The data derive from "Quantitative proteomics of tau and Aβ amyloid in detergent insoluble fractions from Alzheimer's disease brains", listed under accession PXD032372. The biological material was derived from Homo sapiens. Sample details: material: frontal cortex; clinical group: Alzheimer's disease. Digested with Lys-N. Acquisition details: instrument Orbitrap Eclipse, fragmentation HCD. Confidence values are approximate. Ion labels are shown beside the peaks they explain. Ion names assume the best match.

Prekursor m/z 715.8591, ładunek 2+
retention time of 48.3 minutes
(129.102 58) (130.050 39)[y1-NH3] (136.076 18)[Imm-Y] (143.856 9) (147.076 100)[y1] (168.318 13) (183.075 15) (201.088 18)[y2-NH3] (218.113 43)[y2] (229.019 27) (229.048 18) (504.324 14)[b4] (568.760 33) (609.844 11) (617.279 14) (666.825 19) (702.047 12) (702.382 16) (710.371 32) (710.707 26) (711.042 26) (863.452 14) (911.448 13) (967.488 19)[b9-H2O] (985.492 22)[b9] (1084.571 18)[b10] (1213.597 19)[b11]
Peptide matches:
  KVYIYSSGSVEAQ, 90%
Modifications: none
Calculated monoisotopic mass: 1429.7089 Da
Precursor mass error: -3.7 ppm
Share of listed intensity explained: 47%
Backbone bonds with an ion: 5 of 12
Source protein: Enolase-phosphatase E1 (ENOPH1, Q9UHY7)
Organism: Homo sapiens
Residues whose order the peaks leave open: K1-I4, Y5-S9